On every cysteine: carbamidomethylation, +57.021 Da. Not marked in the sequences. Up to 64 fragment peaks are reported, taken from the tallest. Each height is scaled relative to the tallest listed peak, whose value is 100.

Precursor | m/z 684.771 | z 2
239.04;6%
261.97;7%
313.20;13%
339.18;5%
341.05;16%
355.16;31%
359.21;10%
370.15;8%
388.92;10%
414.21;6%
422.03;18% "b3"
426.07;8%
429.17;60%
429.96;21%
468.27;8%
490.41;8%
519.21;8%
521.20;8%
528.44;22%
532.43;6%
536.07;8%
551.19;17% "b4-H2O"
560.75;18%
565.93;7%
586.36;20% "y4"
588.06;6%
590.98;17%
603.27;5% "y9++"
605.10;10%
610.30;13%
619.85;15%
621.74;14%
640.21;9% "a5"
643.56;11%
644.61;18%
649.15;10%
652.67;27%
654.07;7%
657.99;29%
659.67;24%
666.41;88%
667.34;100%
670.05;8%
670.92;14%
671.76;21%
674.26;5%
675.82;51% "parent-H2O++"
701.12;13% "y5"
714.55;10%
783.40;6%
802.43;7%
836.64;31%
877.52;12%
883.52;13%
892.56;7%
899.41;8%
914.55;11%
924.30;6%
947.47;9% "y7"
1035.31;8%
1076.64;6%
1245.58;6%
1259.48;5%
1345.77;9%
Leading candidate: YEEM[Oxidation]VDYM[Oxidation]EK
Probability correct: 90%
Other contenders: nothing close
PTMs: oxidation on M4 and oxidation on M8
Molecular formula: C58H85N11O23S2
Theoretical neutral mass: 1367.5261 Da
Bond coverage: 4 of 9
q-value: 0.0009
Protein: 14-3-3 domain-containing protein (KP509_37G003300, A0A8T2Q4X2)
Species: Ceratopteris richardii
Neutral mass: 1367.527 Da

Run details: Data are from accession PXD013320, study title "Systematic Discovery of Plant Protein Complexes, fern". Sample: Ceratopteris richardii. Sample conditions: run type: fraction series; material: frond extract; extract: native extract, size exclusion chromatography. The digesting enzyme was trypsin. Which instrument? Orbitrap Fusion. Fragment m/z values are accurate only to about 0.5.